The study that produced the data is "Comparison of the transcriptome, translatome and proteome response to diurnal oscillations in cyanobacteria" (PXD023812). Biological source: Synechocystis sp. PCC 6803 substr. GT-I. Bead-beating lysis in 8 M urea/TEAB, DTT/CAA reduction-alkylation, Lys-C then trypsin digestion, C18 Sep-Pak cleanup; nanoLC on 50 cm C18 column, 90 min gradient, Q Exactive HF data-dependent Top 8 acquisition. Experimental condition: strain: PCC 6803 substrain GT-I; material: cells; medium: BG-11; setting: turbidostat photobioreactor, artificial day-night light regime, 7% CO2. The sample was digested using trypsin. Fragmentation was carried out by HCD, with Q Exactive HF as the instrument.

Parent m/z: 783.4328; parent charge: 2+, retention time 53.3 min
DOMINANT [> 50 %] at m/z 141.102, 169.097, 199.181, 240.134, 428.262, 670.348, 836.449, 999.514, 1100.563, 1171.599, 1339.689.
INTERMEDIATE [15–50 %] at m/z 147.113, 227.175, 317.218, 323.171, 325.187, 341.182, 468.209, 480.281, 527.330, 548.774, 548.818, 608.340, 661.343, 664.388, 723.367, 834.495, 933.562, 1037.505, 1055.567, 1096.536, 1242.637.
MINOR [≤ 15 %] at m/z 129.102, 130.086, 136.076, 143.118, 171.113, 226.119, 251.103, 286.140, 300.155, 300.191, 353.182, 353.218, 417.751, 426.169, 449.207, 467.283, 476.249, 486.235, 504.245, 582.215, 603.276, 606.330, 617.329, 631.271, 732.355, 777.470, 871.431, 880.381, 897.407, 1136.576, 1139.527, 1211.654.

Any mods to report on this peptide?
The answer is no.

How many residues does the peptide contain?
Residues: 15.

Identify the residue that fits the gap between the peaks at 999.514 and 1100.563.
A gap of 101.049 fits threonine (T), residue mass 101.048.

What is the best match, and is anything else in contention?
ILPAATYLDGAYGLK (0.99)

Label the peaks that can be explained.
* 147.113 = y1
* 317.218 = y3
* 480.281 = y4
* 608.340 = y6
* 723.367 = y7
* 836.449 = y8
* 999.514 = y9
* 1100.563 = y10
* 1171.599 = y11
* 1242.637 = y12
* 1339.689 = y13
* 670.348 = y13²⁺
* 227.175 = b2
* 129.102 = y1-H2O
* 130.086 = y1-NH3
* 300.191 = y3-NH3
* 353.182 = y7-H2O²⁺
* 661.343 = y13-H2O²⁺
* 199.181 = a2
* 141.102 = internal-PA-CO
* 143.118 = internal-GL-CO
* 169.097 = internal-PA
* 171.113 = internal-GL
* 240.134 = internal-PAA
* 286.140 = internal-LDG
* 341.182 = internal-PAAT
* 353.218 = internal-LPAA
* 504.245 = internal-PAATY
* 617.329 = internal-PAATYL
* 136.076 = imm Y